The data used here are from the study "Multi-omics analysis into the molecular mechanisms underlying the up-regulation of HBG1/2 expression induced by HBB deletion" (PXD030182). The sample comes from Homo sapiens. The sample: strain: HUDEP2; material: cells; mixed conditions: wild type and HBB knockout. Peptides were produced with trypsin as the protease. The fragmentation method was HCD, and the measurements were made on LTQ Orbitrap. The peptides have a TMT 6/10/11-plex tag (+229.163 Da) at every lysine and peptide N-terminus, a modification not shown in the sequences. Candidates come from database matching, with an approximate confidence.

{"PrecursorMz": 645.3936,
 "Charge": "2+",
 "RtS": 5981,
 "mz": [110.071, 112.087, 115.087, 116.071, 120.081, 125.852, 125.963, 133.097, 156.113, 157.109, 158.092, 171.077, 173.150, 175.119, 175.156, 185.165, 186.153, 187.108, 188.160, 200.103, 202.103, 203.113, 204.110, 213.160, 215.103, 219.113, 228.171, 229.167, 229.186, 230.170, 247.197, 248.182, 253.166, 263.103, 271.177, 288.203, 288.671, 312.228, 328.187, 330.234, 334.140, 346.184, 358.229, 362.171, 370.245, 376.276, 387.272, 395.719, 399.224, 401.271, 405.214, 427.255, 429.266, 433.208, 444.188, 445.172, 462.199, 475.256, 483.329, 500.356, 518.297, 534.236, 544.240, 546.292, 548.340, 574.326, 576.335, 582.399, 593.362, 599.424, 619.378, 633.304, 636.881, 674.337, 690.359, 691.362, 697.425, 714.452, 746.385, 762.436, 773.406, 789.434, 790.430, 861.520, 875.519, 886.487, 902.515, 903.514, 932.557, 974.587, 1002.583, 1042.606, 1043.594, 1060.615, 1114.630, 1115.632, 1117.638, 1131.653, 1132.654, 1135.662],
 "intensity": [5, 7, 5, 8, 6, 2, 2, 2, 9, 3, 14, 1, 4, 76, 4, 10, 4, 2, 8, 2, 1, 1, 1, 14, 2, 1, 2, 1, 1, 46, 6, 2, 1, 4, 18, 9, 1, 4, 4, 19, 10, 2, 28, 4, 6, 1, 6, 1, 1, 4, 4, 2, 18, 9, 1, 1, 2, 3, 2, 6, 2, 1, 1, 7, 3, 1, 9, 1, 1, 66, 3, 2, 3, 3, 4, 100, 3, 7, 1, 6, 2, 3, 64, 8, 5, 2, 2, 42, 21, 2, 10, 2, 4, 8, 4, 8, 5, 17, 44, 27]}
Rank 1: QAFDVLVLR
Conf.: 99%
Other candidates: -
Modifications: only the fixed ones | Elemental formula: C57[13C]4H101N14[15N]O15 | Calculated mass: 1288.7706 Da | Intensity explained: 75% | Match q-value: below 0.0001 | Protein's organism: Homo sapiens | Residues whose order the peaks leave open: none
Identified fragments: 112.087 (Imm-R-NH3); 120.081 (Imm-F); 157.109 (y1-H2O); 158.092 (y1-NH3); 175.119 (y1); 185.165 (internal-VL-CO); 187.108 (internal-DV-CO); 213.160 (internal-VL); 215.103 (internal-DV); 219.113 (internal-AF); 230.170 (cleaved tag); 263.103 (internal-FD); 271.177 (y2-NH3); 288.203 (y2); 312.228 (internal-VLV); 328.187 (internal-DVL); 330.234 (a1); 334.140 (internal-AFD); 358.229 (b1); 362.171 (internal-FDV); 370.245 (y3-NH3); 387.272 (y3); 401.271 (a2); 427.255 (internal-DVLV); 429.266 (b2); 433.208 (internal-AFDV); 475.256 (internal-FDVL); 483.329 (y4-NH3); 500.356 (y4); 548.340 (a3); 576.335 (b3); 582.399 (y5-NH3); 599.424 (y5); 636.881 (precursor-NH3^2); 674.337 (b4-NH3); 691.362 (b4); 697.425 (y6-NH3); 714.452 (y6); 762.436 (a5); 773.406 (b5-NH3); 790.430 (b5); 861.520 (y7); 875.519 (a6); 886.487 (b6-NH3); 903.514 (b6); 932.557 (y8); 974.587 (a7); 1002.583 (b7)